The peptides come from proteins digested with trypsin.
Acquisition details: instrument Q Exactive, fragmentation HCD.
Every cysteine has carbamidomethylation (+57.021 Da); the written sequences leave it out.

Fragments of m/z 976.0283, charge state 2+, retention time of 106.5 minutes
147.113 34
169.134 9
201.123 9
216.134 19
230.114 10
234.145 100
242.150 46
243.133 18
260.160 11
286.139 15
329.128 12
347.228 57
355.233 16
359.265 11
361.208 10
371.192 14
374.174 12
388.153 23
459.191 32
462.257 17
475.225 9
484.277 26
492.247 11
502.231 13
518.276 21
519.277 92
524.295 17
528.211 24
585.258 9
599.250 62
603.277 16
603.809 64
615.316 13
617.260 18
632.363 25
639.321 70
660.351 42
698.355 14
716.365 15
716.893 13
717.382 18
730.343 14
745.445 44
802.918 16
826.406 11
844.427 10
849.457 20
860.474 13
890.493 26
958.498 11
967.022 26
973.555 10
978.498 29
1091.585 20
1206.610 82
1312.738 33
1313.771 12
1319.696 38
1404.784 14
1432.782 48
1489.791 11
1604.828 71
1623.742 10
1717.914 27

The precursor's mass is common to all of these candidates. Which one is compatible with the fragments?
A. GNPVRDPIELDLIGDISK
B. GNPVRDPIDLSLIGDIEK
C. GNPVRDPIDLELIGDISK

A, i.e. GNPVRDPIELDLIGDISK. Per candidate, the matched b and y ions number 26 for A, 6 for B and 22 for C.

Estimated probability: 0.99
What each peak is: y1 147.113, int. IS 201.123, y2-H2O 216.134, y2 234.145, int. IE 243.133, int. IGD 286.139, y3 347.228, y4 462.257, y5 519.277, b5 524.295, b11 2+ 603.809, y6 632.363, b6 639.321, b12 2+ 660.351, b13 2+ 716.893, y7 745.445, b15 2+ 802.918, b8 849.457, y8 860.474, y16 2+ 890.493, precursor-H2O 2+ 967.022, y9 973.555, b9 978.498, b10 1091.585, b11 1206.610, y12 1312.738, b12 1319.696, a13 1404.784, b13 1432.782, b14 1489.791, b15 1604.828, b16 1717.914